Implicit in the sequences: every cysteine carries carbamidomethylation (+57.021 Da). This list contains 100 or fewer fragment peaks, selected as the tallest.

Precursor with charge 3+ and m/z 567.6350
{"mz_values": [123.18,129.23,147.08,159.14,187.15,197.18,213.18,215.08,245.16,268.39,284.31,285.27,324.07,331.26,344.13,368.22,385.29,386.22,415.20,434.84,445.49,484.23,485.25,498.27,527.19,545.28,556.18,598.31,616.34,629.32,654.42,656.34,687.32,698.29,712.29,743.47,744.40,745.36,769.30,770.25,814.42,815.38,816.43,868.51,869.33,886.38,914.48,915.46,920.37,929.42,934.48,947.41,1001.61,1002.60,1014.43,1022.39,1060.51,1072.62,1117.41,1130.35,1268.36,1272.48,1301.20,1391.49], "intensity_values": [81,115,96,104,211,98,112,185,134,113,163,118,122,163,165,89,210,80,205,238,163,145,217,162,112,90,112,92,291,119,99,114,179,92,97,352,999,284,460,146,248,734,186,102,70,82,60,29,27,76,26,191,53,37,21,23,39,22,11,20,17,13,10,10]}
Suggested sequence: ITAPDMASVAGAAN[Deamidated]VAIK
Match probability: 98%
Modified residues: deamidation on N14 | Mass error: +1.0 ppm | Intensity explained: 63% | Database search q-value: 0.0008 | Neutral mass: 1699.883 Da
Fragment assignments:
- y1, 147.08
- a2, 187.15
- b2-H2O, 197.18
- b2, 215.08
- y3, 331.26
- y7++, 344.13
- b9-H2O++, 434.84
- b5, 498.27
- y5-H2O, 527.19
- y5, 545.28
- y6-H2O, 598.31
- y6, 616.34
- b6, 629.32
- y7, 687.32
- b16-H2O++, 712.29
- y16++, 743.47
- y8, 744.40
- y8 13C, 745.36
- b8-H2O, 769.30
- b8-H2O 13C, 770.25
- y9, 815.38
- y9 13C, 816.43
- b9, 886.38
- y10, 914.48
- y10 13C, 915.46
- a10, 929.42
- y11, 1001.61
- y11 13C, 1002.60
- b11, 1014.43
- y12, 1072.62

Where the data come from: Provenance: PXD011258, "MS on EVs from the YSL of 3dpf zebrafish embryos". The biological material was derived from Danio rerio. Conditions of this sample: material: extracellular vesicles. The peptides result from digestion with trypsin. Mass spectrometer: LTQ Orbitrap. Fragmentation method: HCD. Fragment masses are of low resolution, good to about 0.5 m/z.